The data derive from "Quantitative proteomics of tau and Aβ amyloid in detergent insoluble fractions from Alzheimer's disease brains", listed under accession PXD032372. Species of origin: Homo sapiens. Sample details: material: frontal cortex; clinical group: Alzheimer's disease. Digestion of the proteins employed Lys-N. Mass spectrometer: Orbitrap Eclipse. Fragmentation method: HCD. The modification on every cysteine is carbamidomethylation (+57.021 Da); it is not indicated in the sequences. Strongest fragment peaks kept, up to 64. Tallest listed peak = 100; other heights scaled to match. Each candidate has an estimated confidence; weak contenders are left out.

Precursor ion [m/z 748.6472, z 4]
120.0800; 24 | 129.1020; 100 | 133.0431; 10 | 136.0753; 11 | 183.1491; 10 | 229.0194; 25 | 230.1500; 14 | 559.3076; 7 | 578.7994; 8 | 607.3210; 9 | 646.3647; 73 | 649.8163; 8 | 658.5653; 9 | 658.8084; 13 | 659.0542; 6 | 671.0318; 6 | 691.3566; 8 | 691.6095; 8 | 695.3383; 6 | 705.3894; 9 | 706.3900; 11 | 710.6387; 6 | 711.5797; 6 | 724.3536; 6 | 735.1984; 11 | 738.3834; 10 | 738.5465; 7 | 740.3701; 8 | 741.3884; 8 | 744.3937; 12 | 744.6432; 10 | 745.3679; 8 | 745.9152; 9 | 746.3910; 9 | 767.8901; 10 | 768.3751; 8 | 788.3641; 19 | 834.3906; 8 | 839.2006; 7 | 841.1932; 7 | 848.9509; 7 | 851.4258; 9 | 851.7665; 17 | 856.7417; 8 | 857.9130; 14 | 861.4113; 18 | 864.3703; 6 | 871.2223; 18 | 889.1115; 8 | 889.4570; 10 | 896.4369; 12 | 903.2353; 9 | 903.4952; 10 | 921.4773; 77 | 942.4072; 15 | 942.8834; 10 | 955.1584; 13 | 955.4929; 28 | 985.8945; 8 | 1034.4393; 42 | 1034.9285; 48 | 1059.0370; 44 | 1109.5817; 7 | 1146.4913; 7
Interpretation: KTPIAVRFSTVAGESGSADTVRDPRGFAV
Conf.: highly likely
Lower-ranked matches: n/a
PTMs: none
Molecular formula: C130H211N39O42
Theoretical neutral mass: 2990.5574 Da
Protein match: Catalase (CAT, P04040)
Measured neutral mass: 2990.560 Da
Residues the ladder does not order: A5-V11, A12-E14, G16-D19, T20-R22, P24-V29
What each peak is: 646.3647 -> y6; 559.3076 -> y10++; 724.3536 -> y14++; 767.8901 -> y15++; 896.4369 -> y18++; 851.4258 -> y25+++; 889.1115 -> y26+++; 921.4773 -> y27+++; 691.3566 -> y27++++; 955.1584 -> y28+++; 230.1500 -> b2; 744.3937 -> b22+++; 120.0800 -> immonium F; 691.6095 -> y27++++ isotope; 851.7665 -> y25+++ isotope; 955.4929 -> y28+++ isotope